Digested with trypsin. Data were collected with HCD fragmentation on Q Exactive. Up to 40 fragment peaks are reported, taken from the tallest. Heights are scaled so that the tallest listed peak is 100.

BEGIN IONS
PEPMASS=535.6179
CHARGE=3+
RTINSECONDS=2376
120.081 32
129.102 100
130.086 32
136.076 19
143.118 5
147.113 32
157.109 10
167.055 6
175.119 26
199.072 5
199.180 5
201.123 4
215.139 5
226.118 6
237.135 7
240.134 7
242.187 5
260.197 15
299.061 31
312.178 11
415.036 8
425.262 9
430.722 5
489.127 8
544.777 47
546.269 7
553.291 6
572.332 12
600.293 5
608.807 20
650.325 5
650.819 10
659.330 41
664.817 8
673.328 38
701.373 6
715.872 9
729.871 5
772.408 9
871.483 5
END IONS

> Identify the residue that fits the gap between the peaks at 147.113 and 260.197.
Subtraction gives 113.084, which matches the residue mass of leucine or isoleucine (L/I) (113.084).

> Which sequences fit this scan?
RPYESARLDQELK [99%]

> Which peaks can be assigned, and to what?
- 147.11: y1
- 260.20: y2
- 546.27: b4
- 430.72: b7 2+
- 544.78: b9 2+
- 608.81: b10 2+
- 673.33: b11 2+
- 729.87: b12 2+
- 129.10: y1-H2O
- 130.09: y1-NH3
- 242.19: y2-H2O
- 715.87: y12-H2O 2+
- 237.14: b2-NH3
- 600.29: b10-NH3 2+
- 664.82: b11-NH3 2+
- 136.08: immonium Y

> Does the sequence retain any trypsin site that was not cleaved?
1, located after R7.

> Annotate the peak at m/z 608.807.
m/z 608.807 represents b10 2+, namely the first 10 residues (RPYESARLDQ), charge 2+.

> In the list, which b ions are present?
b4, b7, b9, b10, b11 and b12.

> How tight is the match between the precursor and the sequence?
The calculated m/z equals 535.6179; accordingly, the error equals 0.0 ppm.